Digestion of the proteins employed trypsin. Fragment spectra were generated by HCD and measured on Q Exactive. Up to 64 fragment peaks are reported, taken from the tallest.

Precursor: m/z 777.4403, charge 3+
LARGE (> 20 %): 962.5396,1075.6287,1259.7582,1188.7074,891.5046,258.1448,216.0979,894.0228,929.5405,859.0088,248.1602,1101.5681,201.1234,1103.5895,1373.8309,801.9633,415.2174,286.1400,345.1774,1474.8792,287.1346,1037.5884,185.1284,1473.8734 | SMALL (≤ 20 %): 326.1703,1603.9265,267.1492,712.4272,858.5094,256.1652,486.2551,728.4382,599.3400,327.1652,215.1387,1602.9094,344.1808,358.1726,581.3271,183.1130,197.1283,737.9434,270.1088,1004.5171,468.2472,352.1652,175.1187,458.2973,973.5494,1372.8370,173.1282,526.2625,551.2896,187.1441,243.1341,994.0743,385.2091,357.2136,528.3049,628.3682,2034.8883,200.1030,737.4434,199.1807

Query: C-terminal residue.
Lysine [K].

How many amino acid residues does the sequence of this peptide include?
Its length is 22 residues.

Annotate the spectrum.
248.1602 [y2], 458.2973 [y4], 728.4382 [y6], 891.5046 [y7], 962.5396 [y8], 1075.6287 [y9], 1188.7074 [y10], 1259.7582 [y11], 1372.8370 [y12], 1473.8734 [y13], 737.4434 [y13^2], 1602.9094 [y14], 801.9633 [y14^2], 858.5094 [y15^2], 894.0228 [y16^2], 929.5405 [y17^2], 258.1448 [b3], 345.1774 [b4], 327.1652 [b4-H2O], 526.2625 [b6-H2O], 173.1282 [internal-LS-CO], 183.1130 [internal-LS-H2O], 185.1284 [internal-AL], 187.1441 [internal-TL-CO], 197.1283 [internal-TL-H2O], 200.1030 [internal-QA], 201.1234 [internal-LS], 215.1387 [internal-TL], 216.0979 [internal-SQ], 243.1341 [internal-LE], 256.1652 [internal-AAL], 287.1346 [internal-SQA], 326.1703 [internal-LET-H2O], 344.1808 [internal-LET], 358.1726 [internal-SQAA], 385.2091 [internal-AALE], 415.2174 [internal-ALET], 737.9434 [y13^2 isotope], 859.0088 [y15^2 isotope], 1474.8792 [y13 isotope], 1603.9265 [y14 isotope]

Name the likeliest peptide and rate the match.
SGLSQAALETLAIIAYNRPITK
Probability: 98%

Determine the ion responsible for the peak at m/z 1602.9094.
The m/z 1602.9094 peak is y14, meaning the last 14 residues (ETLAIIAYNRPITK), charge 1+.

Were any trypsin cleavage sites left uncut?
Missed cleavages: none.